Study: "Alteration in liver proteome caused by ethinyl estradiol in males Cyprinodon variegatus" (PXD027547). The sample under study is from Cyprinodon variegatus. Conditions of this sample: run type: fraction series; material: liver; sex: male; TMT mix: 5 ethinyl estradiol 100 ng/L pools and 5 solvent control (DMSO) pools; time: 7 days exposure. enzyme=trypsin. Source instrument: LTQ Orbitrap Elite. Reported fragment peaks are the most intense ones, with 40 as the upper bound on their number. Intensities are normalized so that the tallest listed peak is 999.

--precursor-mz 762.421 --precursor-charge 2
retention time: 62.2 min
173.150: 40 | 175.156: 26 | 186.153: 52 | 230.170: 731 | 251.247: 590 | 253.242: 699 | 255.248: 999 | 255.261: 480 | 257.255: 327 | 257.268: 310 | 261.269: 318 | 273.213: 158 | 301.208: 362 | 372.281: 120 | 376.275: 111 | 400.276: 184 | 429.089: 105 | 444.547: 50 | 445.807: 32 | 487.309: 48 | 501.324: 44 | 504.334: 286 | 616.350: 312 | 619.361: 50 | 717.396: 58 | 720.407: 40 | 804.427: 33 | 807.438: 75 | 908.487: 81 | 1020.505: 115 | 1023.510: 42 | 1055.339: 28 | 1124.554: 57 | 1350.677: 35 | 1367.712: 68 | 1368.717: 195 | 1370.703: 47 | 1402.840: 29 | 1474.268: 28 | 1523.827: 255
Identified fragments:
y1: 376.275
y2: 504.334
y3: 619.361
y4: 720.407
y5: 807.438
y6: 908.487
y7: 1023.510
y8: 1124.554
b1: 301.208
b2: 400.276
b3: 501.324
b4: 616.350
b5: 717.396
b6: 804.427
b8: 1020.505
y2-NH3: 487.309
a1: 273.213
a2: 372.281
p: 1523.827
whole tag: 230.170
Call: (tmt)-AVTDTSTDQK(tmt) (prob. 99%)
Calculated monoisotopic mass: 1522.8244 Da
Intensity explained: 42%
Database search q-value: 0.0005
Protein: Chromosome 18 open reading frame 32 (A0A3Q2FZS3)
Protein positions: 40-49
Organism: Cyprinodon variegatus